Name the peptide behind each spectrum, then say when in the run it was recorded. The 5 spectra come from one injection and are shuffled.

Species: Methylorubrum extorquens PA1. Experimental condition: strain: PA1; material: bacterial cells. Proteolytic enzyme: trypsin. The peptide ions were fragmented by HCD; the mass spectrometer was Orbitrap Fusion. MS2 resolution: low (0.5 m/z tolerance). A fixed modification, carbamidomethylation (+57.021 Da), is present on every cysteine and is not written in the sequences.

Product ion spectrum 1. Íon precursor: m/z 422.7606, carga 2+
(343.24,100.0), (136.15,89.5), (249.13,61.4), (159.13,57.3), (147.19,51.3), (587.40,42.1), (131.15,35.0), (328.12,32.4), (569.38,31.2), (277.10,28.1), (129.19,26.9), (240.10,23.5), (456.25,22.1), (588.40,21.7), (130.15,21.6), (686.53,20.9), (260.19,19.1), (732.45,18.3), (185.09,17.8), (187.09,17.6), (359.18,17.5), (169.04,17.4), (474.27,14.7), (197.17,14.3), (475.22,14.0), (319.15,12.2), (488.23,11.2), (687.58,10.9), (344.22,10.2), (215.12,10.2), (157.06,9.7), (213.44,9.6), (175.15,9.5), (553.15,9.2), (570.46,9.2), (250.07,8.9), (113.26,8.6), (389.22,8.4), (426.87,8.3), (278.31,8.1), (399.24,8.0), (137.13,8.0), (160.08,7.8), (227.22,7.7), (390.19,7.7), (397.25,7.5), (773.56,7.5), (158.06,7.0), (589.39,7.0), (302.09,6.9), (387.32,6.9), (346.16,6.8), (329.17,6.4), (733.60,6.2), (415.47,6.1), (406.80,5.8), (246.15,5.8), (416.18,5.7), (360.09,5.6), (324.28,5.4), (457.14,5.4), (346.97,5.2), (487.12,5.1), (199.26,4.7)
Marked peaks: 147.19 -> y1 +K, 260.19 -> y2 +L, 359.18 -> y3 +V, 474.27 -> y4 +D, 587.40 -> y5 +L, 686.53 -> y6 +V, 773.56 -> y7 +S, 387.32 -> y7 2+, 159.13 -> b2 +AS, 129.19 -> y1-H2O, 456.25 -> y4-H2O, 240.10 -> b3-H2O, 131.15 -> a2, 360.09 -> y3 iso1, 457.14 -> y4-H2O iso1, 588.40 -> y5 iso1, 687.58 -> y6 iso1
Candidate: ASVLDVLK
ID confidence: near certain, 99%
RT: 61.8 min

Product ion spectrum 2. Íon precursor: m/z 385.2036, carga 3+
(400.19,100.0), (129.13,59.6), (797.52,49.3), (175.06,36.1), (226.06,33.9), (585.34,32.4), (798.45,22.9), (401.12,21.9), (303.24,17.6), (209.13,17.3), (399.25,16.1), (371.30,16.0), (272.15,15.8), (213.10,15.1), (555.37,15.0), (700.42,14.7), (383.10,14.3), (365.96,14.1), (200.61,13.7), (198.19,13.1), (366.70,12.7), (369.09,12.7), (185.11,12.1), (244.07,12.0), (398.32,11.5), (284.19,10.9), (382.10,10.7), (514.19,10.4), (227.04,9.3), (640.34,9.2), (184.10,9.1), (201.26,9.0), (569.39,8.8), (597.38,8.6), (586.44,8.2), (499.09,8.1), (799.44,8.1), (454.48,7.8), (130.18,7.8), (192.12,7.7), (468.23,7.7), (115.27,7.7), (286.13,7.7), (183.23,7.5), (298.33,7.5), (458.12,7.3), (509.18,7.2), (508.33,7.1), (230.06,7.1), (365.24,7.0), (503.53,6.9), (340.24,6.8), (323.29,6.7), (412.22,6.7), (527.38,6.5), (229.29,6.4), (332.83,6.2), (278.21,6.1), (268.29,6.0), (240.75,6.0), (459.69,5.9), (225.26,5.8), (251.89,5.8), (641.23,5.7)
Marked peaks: 175.06 -> y1 +R, 303.24 -> y2 +Q, 400.19 -> y3 +P, 200.61 -> y3 2+, 514.19 -> y4 +N, 585.34 -> y5 +A, 700.42 -> y6 +D, 797.52 -> y7 +P, 399.25 -> y7 2+, 229.29 -> b2 +ID, 569.39 -> b5 +KPD, 640.34 -> b6 +A, 340.24 -> b3-NH3, 401.12 -> y3 iso1, 586.44 -> y5 iso1, 798.45 -> y7 iso1
Candidate: IDKPDANPQR
ID confidence: near certain, 99%
RT: 11.0 min

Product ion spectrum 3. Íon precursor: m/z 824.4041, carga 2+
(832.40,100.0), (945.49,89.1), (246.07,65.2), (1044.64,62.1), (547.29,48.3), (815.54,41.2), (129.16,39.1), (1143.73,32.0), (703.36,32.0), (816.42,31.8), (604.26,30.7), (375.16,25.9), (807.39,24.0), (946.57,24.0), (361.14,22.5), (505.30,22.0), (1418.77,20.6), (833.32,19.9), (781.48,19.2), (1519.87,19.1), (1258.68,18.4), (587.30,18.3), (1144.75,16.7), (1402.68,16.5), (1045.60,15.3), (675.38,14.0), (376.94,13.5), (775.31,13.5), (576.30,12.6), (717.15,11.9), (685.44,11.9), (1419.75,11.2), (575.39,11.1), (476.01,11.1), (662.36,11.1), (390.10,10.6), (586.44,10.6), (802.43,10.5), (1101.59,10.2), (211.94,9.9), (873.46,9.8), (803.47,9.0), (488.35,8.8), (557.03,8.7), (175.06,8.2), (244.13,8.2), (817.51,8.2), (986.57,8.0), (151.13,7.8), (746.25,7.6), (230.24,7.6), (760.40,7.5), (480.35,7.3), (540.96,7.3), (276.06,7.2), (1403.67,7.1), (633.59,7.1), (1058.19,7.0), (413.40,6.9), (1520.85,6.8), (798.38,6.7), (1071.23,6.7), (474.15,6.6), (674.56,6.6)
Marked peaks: 175.06 -> y1 +R, 246.07 -> y2 +A, 361.14 -> y3 +D, 547.29 -> y5 +AD, 662.36 -> y6 +D, 775.31 -> y7 +L, 832.40 -> y8 +G, 945.49 -> y9 +I, 1044.64 -> y10 +V, 1143.73 -> y11 +V, 1258.68 -> y12 +D, 1418.77 -> y13 +C, 1519.87 -> y14 +T, 760.40 -> y14 2+, 230.24 -> b2 +KT, 390.10 -> b3 +C, 505.30 -> b4 +D, 604.26 -> b5 +V, 703.36 -> b6 +V, 873.46 -> b8 +IG, 986.57 -> b9 +L, 1101.59 -> b10 +D, 1402.68 -> b13 +ADD, 488.35 -> b4-NH3, 586.44 -> b5-H2O, 587.30 -> b5-NH3, 685.44 -> b6-H2O, 798.38 -> b7-H2O, 576.30 -> a5, 675.38 -> a6, 815.54 -> precursor-H2O 2+, 833.32 -> y8 iso1, 946.57 -> y9 iso1, 1045.60 -> y10 iso1, 1144.75 -> y11 iso1, 1403.67 -> b13 iso1, 1419.75 -> y13 iso1, 1520.85 -> y14 iso1
Candidate: KTCDVVIGLDADDAR
ID confidence: near certain, 99%
RT: 45.4 min

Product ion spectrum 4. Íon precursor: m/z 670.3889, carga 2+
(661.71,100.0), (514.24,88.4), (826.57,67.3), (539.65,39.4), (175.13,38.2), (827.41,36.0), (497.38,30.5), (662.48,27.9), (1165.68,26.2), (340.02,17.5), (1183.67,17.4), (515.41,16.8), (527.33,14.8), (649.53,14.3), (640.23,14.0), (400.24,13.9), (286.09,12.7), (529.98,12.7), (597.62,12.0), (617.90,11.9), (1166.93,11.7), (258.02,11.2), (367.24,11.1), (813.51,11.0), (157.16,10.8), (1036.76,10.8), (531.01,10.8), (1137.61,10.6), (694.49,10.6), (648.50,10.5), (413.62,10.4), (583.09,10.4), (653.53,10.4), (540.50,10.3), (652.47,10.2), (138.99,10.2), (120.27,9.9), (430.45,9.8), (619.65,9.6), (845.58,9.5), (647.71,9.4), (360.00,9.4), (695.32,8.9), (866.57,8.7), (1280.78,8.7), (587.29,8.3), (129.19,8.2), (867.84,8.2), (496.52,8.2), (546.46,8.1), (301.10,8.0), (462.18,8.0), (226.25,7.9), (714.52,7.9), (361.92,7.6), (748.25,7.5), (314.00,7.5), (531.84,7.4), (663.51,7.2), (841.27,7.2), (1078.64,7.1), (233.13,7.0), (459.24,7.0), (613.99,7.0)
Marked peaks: 175.13 -> y1 +R, 514.24 -> y4 +PLE, 714.52 -> y6 +AE, 813.51 -> y7 +V, 1183.67 -> y11, 527.33 -> b5, 826.57 -> b8 +VAE, 462.18 -> b9 2+ +P, 1036.76 -> b10 +L, 1165.68 -> b11 +E, 157.16 -> y1-H2O, 286.09 -> y2-H2O, 497.38 -> y4-NH3, 129.19 -> a1, 400.24 -> a4 or y3-NH3, 661.71 -> precursor-H2O 2+, 515.41 -> y4 iso1, 827.41 -> b8 iso1
Candidate: RVATVVAEPLER
ID confidence: near certain, 99%
RT: 34.1 min

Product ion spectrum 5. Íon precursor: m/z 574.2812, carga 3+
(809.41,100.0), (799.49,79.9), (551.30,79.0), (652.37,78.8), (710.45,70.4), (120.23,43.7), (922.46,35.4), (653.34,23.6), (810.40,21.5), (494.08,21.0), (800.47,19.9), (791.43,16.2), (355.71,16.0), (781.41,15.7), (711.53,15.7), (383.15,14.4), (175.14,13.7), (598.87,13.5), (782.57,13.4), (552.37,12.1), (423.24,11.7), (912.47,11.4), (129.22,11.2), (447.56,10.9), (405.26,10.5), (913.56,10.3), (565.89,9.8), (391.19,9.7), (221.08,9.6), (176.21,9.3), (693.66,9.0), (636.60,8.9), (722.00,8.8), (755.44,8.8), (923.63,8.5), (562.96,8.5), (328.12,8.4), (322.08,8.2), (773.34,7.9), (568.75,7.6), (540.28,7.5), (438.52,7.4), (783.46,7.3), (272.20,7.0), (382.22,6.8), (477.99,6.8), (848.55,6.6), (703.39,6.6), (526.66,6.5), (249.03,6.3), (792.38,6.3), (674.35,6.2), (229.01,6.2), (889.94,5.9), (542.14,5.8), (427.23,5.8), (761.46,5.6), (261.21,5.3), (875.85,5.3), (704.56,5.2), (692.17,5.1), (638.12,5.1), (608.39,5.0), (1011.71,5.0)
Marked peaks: 175.14 -> y1 +R, 322.08 -> y2 +F, 423.24 -> y3 +T, 551.30 -> y5 +GA, 652.37 -> y6 +T, 799.49 -> y7 +F, 912.47 -> y8 +I, 1011.71 -> y9 +V, 383.15 -> b4, 710.45 -> b7 +PDD, 355.71 -> b7 2+, 809.41 -> b8 +V, 922.46 -> b9 +I, 781.41 -> y7-H2O, 405.26 -> b8 2+ or y3-H2O, 120.23 -> Imm-F, 552.37 -> y5 iso1, 653.34 -> y6 iso1, 711.53 -> b7 iso1, 800.47 -> y7 iso1, 810.40 -> b8 iso1, 923.63 -> b9 iso1
Candidate: HSSAPDDVIFTGATFR
ID confidence: near certain, 99%
RT: 58.5 min